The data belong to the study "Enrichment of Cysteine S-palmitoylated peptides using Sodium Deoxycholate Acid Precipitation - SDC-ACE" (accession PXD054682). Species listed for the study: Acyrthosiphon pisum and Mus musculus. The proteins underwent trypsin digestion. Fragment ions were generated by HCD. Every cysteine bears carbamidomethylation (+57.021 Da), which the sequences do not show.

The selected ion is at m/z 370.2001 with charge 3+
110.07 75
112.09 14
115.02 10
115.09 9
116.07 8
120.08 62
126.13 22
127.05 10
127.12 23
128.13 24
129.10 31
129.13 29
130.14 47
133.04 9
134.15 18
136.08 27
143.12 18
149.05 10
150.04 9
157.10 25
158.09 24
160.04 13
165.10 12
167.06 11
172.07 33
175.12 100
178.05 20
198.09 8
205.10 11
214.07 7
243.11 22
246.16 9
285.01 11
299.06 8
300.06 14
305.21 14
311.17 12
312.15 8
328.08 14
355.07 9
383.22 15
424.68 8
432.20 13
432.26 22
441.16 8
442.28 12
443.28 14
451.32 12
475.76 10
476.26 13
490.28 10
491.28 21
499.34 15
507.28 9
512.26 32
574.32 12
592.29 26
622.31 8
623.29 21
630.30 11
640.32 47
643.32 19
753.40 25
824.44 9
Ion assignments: Imm-H (110.07) | Imm-R-NH3 (112.09) | a2 (143.12) | y1-NH3 (158.09) | y1 (175.12) | int GNA (243.11) | y5-NH3++ (312.15) | y3 (383.22) | y4 (512.26) | y5-H2O (622.31) | y5-NH3 (623.29) | y5 (640.32) | y6 (753.40) | y7 (824.44)
Best candidate: IGNALQEAHR
Conf.: very high, 99%
Chemical formula: C46H77N17O15; Mass error: -0.0 ppm; Explained intensity: 34%; Cleavages seen: 6 of 9; Neutral mass: 1107.578 Da